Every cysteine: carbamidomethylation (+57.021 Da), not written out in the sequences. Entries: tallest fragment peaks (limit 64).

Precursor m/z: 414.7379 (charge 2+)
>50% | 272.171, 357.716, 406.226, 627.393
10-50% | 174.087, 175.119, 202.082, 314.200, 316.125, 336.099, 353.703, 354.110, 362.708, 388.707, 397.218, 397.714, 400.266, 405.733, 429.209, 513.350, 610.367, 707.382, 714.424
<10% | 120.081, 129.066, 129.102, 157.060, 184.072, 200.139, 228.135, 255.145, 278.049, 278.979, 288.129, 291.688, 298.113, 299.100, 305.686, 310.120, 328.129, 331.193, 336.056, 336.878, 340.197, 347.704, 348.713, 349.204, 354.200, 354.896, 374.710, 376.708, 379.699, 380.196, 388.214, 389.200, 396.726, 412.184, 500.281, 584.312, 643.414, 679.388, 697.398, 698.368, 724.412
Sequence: NSNLKPR
Confidence in the match: 99%
Chemical formula: C34H61N13O11
Calculated mass: 827.4613 Da
Error: -0.1 ppm
Intensity explained: 72%
Cleavages seen: 6 of 6
Residues whose order the peaks leave open: none
Peak labels: 406.226 -> precursor-NH3++ | 357.716 -> y(6)++ | 272.171 -> y(2) | 627.393 -> y(5) | 400.266 -> y(3) | 202.082 -> b(2) | 513.350 -> y(4) | 314.200 -> y(5)++ | 405.733 -> precursor-H2O++ | 174.087 -> a(2) | 714.424 -> y(6) | 316.125 -> b(3) | 610.367 -> y(5)-NH3 | 429.209 -> b(4) | 175.119 -> y(1) | 305.686 -> y(5)-NH3++ | 349.204 -> y(6)-NH3++ | 348.713 -> y(6)-H2O++ | 697.398 -> y(6)-NH3 | 299.100 -> b(3)-NH3 | 288.129 -> a(3) | 184.072 -> b(2)-H2O | 298.113 -> b(3)-H2O | 228.135 -> int NL | 412.184 -> b(4)-NH3 | 255.145 -> y(2)-NH3 | 200.139 -> int NL-CO

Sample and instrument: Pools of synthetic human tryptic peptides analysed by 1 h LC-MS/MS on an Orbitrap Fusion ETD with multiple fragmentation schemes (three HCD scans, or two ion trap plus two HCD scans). Sample conditions: run type: standard. Fragmentation was carried out by HCD. Origin: chemical peptide synthesis.